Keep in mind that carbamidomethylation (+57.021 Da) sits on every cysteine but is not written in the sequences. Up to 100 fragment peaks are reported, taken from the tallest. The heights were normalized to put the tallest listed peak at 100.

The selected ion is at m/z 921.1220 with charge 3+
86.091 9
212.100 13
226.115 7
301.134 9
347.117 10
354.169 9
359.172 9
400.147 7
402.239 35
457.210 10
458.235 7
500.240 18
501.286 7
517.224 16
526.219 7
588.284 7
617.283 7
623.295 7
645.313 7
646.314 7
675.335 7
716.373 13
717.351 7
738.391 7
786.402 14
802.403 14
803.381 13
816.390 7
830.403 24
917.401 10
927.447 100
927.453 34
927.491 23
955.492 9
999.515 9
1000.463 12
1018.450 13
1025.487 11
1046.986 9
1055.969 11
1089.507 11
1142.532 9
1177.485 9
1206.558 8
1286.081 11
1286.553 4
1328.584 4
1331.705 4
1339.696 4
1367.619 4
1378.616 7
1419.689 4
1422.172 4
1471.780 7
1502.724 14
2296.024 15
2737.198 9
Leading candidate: NMITGAAQM(+15.99)DGAILVVAATDGPM(+15.99)PQTR (85%); or something unlisted (15%)
Mods: oxidation on M9 and oxidation on M23 | Molecular formula: C114H193N33O40S3 | Calculated monoisotopic mass: 2760.3245 Da | Precursor mass error: +7.1 ppm | Matched intensity: 19% | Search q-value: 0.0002 | Protein match: Elongation factor Tu (tufA, P0A6N3) | Protein positions: 91-117 | Species: Escherichia coli | Neutral mass: 2760.344 Da | Stretches of unproven order: N1-I3, T4-A6, A7-A12, L14-V15, V16-A17, G21-M23, P24-R27
Ions assigned:
359.172 → b3
501.286 → y4
588.284 → b6
738.391 → y7-CH4SO
802.403 → y7
917.401 → y8
1000.463 → y9-H2O
1018.450 → y9
1089.507 → y10
1142.532 → y11-H2O
1177.485 → b12
1471.780 → y14
1502.724 → b15

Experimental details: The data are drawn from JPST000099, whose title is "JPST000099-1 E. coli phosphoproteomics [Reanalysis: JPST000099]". Species: Escherichia coli. Conditions of this sample: extract: phosphopeptide enrichment. The digestion used trypsin. Mass spectrometer: TripleTOF 5600.